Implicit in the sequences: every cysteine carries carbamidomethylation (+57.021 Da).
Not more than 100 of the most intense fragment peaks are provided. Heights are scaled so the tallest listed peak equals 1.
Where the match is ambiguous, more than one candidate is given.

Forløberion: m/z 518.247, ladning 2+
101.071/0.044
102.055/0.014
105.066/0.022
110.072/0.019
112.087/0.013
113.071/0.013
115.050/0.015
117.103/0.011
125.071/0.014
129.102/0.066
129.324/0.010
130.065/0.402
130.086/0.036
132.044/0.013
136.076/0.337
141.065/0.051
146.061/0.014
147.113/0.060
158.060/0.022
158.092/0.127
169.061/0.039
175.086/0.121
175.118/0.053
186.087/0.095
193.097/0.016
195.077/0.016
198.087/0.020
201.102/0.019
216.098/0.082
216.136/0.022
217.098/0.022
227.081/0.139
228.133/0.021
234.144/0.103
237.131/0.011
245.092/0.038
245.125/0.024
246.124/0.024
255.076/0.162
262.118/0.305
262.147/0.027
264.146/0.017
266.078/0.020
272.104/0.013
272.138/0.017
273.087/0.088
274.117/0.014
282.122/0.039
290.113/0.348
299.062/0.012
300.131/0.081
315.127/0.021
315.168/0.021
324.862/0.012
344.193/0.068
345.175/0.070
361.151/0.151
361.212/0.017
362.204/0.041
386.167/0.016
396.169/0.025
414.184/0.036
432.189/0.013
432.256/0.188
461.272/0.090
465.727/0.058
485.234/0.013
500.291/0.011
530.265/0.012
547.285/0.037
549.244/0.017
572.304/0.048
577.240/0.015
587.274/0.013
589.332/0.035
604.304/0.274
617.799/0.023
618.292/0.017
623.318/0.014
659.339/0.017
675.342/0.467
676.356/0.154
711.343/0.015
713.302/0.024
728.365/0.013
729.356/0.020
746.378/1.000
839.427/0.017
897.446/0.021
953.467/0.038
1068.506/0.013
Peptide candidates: {"SW(ox)AAGDAVSR": "75%"}
Observed mass: 1034.479 Da
Fragment matches:
746.378  y8+
675.342  y7+
290.113  b2+
262.118  a2+
604.304  y6+
432.256  y4+
361.151  b3+
158.092  y1-NH3+
344.193  y3-NH3+
465.727  y9-H2O++
175.118  y1+
547.285  y5+
245.125  y2-NH3+
246.124  internal W(ox)A-CO
315.127  internal AAGD
729.356  y8-NH3+
274.117  internal W(ox)A
728.365  y8-H2O+
587.274  y6-NH3+
432.189  b4+
112.087  immonium R-NH3
272.104  b2-H2O+

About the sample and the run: The sample was sourced from Saccharomyces cerevisiae. Sample details: material: mitochondria. Enzymatic digestion was performed using trypsin. Which instrument? Orbitrap Exploris 480.